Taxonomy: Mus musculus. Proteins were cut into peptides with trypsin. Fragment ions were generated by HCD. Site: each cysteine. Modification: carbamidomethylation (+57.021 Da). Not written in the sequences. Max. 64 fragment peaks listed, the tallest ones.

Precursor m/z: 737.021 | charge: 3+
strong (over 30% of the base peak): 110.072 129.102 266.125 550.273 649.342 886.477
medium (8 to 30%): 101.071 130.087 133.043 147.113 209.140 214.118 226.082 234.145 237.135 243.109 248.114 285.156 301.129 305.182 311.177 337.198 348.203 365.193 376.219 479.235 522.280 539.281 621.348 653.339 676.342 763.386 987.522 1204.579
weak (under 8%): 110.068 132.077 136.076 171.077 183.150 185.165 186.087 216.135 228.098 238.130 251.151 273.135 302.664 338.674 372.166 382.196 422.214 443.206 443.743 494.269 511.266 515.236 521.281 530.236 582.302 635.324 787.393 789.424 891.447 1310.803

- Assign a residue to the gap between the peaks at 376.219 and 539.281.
  Difference 163.062, in line with tyrosine (Y) (residue mass 163.063).

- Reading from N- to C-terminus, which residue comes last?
  Lysine (K)

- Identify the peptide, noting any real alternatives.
  GAHVNAVNQNGCTPLHYAASK [very high, 99%]

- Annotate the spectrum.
  101.071 [a2] | 110.072 [imm(H)] | 129.102 [y1-H2O] | 130.087 [y1-NH3] | 133.043 [imm(C(cam))] | 136.076 [imm(Y)] | 147.113 [y1] | 186.087 [int NA] | 209.140 [int HV-CO] | 214.118 [int VN] | 216.135 [y2-H2O] | 234.145 [y2] | 237.135 [int HV] | 238.130 [a3] | 243.109 [int NQ] | 248.114 [b3-H2O] | 251.151 [int LH] | 266.125 [b3] | 273.135 [int HY-CO] | 285.156 [int VNA] | 301.129 [int HY] | 305.182 [y3] | 337.198 [a4] | 338.674 [y6^2+] | 348.203 [int PLH] | 365.193 [b4] | 372.166 [int HYA] | 376.219 [y4] | 382.196 [b8^2+] | 422.214 [int AHVN] | 443.206 [int HYAA] | 443.743 [y8^2+] | 479.235 [b5] | 494.269 [y9^2+] | 511.266 [int PLHY] | 522.280 [a6] | 539.281 [y5] | 550.273 [b6] | 582.302 [int PLHYA] | 621.348 [a7] | 649.342 [b7] | 653.339 [int PLHYAA] | 676.342 [y6] | 763.386 [b8] | 789.424 [y7] | 886.477 [y8] | 891.447 [b9] | 987.522 [y9] | 1204.579 [y11]